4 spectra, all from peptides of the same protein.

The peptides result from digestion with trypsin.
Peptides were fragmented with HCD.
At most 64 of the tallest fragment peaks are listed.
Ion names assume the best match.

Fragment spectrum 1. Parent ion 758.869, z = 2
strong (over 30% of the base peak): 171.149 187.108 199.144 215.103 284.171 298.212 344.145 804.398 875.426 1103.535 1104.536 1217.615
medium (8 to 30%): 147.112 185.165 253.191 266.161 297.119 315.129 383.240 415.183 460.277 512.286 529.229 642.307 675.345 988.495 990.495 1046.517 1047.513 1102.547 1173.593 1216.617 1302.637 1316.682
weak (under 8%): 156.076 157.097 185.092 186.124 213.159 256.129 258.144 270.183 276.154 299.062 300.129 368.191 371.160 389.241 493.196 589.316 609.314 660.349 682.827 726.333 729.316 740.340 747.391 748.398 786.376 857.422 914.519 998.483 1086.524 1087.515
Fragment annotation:
m/z 147.11: y1
m/z 284.17: y2
m/z 383.24: y3
m/z 512.29: y4
m/z 675.35: y5
m/z 804.40: y6
m/z 875.43: y7
m/z 988.50: y8
m/z 1102.55: y9
m/z 1173.59: y10
m/z 1302.64: y11
m/z 215.10: b2
m/z 344.15: b3
m/z 415.18: b4
m/z 529.23: b5
m/z 642.31: b6
m/z 266.16: y2-18
m/z 786.38: y6-18
m/z 857.42: y7-18
m/z 187.11: a2
m/z 297.12: internal EAN-18
m/z 315.13: internal EAN
m/z 493.20: internal AEYE
Possible identities:
1. DVEANIAEYEVHK - very strong, 99%
Likely also present: VVVLGGNAGSAEALEK, 2+, precursor 757.41. Ions: b2 199.14, y2 276.15, b3 298.21, y3 389.24, y4 460.28, y5 589.32, y7 747.39, y11 1046.52, y12 1103.54, y13 1216.62

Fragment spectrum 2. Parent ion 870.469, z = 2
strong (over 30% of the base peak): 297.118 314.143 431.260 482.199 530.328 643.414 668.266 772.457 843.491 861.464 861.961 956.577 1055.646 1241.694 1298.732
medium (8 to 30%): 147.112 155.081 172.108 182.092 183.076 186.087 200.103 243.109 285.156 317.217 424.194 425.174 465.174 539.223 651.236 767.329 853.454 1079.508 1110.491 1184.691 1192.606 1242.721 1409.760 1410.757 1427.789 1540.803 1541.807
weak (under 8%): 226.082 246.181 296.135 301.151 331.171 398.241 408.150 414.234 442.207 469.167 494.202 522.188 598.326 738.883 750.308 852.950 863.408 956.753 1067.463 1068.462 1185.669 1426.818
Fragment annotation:
m/z 147.11: y1
m/z 246.18: y2
m/z 317.22: y3
m/z 431.26: y4
m/z 530.33: y5
m/z 643.41: y6
m/z 772.46: y7
m/z 843.49: y8
m/z 956.58: y9
m/z 1055.65: y10
m/z 1184.69: y11
m/z 1241.69: y12
m/z 1298.73: y13
m/z 200.10: b2
m/z 314.14: b3
m/z 442.21: b4
m/z 414.23: y4-17
m/z 1409.76: y14-17
m/z 182.09: b2-18
m/z 183.08: b2-17
m/z 296.14: b3-18
m/z 297.12: b3-17
m/z 424.19: b4-18
m/z 425.17: b4-17
m/z 482.20: b5-17
m/z 539.22: b6-17
m/z 668.27: b7-17
m/z 767.33: b8-17
m/z 1079.51: b11-18
m/z 1192.61: b12-18
m/z 172.11: a2
m/z 861.46: parent-18(2+)
m/z 861.96: parent-17(2+)
m/z 186.09: internal AN
m/z 243.11: internal NQ
m/z 285.16: internal VNA
m/z 398.24: internal IVNA
m/z 1410.76: y14-17 isotope
Possible identities:
1. QANQGGEVLAEIVNAVK - very strong, 99%

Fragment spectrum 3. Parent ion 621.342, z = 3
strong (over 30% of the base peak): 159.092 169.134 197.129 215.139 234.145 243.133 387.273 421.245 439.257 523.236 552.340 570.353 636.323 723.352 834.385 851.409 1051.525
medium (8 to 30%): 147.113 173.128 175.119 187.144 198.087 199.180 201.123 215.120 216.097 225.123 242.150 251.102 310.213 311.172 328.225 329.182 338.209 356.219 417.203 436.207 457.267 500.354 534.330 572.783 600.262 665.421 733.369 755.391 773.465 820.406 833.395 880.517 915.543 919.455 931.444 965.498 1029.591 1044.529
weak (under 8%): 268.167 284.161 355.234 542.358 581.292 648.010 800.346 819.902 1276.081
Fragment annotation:
m/z 147.11: y1
m/z 234.15: y2
m/z 436.21: y4
m/z 523.24: y5
m/z 636.32: y6
m/z 723.35: y7
m/z 851.41: y8
m/z 1051.53: y10
m/z 243.13: b2
m/z 356.22: b3
m/z 457.27: b4
m/z 570.35: b5
m/z 833.40: y8-18
m/z 834.39: y8-17
m/z 417.20: y8-18(2+)
m/z 581.29: y11-18(2+)
m/z 225.12: b2-18
m/z 338.21: b3-18
m/z 439.26: b4-18
m/z 552.34: b5-18
m/z 665.42: b6-18
m/z 880.52: b8-18
m/z 215.14: a2
m/z 328.23: a3
m/z 542.36: a5
m/z 173.13: internal SI-28
m/z 198.09: internal QS-18
m/z 201.12: internal SI
m/z 216.10: internal QS
m/z 242.15: internal IQ
m/z 311.17: internal IQS-18
m/z 329.18: internal IQS
m/z 355.23: internal LIQ
Possible identities:
1. EIITLIQSIQSISSDSK - very strong, 99%

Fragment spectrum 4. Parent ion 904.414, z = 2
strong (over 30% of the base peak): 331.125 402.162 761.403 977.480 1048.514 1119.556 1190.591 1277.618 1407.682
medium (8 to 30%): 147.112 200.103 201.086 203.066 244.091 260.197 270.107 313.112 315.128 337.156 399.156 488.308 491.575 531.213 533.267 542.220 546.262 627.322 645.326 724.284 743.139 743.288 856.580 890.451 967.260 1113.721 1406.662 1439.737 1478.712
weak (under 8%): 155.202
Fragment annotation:
m/z 147.11: y1
m/z 260.20: y2
m/z 488.31: y4
m/z 761.40: y7
m/z 890.45: y8
m/z 977.48: y9
m/z 1048.51: y10
m/z 1119.56: y11
m/z 1190.59: y12
m/z 1277.62: y13
m/z 1406.66: y14
m/z 203.07: b2
m/z 331.13: b3
m/z 402.16: b4
m/z 313.11: b3-18
m/z 743.29: b8-17
m/z 200.10: internal QA
m/z 201.09: internal AE
m/z 244.09: internal DQ
m/z 315.13: internal DQA
Possible identities:
1. SDQAESAAASEGTDEVLK - very strong, 99%

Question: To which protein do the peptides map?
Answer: Mcp protein (mcp, Q6MPC5, Bdellovibrio bacteriovorus).

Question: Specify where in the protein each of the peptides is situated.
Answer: DVEANIAEYEVHK (87-99), EIITLIQSIQSISSDSK (301-317), QANQGGEVLAEIVNAVK (392-408), SDQAESAAASEGTDEVLK (481-498).

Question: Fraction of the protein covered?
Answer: 65 of 511 amino acid residues (13%).